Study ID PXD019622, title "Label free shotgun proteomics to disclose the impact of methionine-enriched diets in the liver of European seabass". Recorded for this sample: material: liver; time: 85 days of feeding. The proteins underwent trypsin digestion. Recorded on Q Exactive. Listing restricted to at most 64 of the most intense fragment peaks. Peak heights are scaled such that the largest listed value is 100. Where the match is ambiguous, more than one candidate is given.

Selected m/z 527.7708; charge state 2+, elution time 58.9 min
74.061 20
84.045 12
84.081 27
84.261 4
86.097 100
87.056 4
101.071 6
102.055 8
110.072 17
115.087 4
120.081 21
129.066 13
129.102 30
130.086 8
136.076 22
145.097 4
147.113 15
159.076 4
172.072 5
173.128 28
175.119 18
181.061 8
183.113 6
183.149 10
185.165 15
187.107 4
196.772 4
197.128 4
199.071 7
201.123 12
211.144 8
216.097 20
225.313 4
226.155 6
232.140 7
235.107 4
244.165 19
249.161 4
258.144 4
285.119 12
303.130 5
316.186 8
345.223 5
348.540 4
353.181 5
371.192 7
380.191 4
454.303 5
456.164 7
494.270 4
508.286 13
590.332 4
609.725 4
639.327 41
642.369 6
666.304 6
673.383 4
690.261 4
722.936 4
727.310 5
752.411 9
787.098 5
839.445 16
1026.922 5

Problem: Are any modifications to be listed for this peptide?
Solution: Negative.

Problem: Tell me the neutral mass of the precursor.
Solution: Neutral mass = 2 × (m/z − 1.00728) = 1053.527 Da.

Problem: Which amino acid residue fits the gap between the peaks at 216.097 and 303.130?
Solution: The step is 87.033; serine (S) has residue mass 87.032 and matches it.

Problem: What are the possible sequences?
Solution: TNSIMYIGR
P(correct): 0.99

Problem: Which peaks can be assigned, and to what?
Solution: 86.10: L/I immonium | 639.33: y5 | 173.13: int(SI-28) | 136.08: Y immonium | 216.10: b2 | 74.06: a1 | 175.12: y1 | 839.45: y7 | 508.29: y4 | 285.12: b3-18 | 201.12: int(SI) | 752.41: y6 | 199.07: b2-17 | 232.14: y2 | 183.11: int(SI-18) | 303.13: b3 | 345.22: y3 | 87.06: N immonium

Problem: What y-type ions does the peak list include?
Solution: y1, y2, y3, y4, y5, y6 and y7.

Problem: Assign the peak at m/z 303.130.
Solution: You are looking at b3 at m/z 303.130, which corresponds to the first 3 residues (TNS), charge 1+.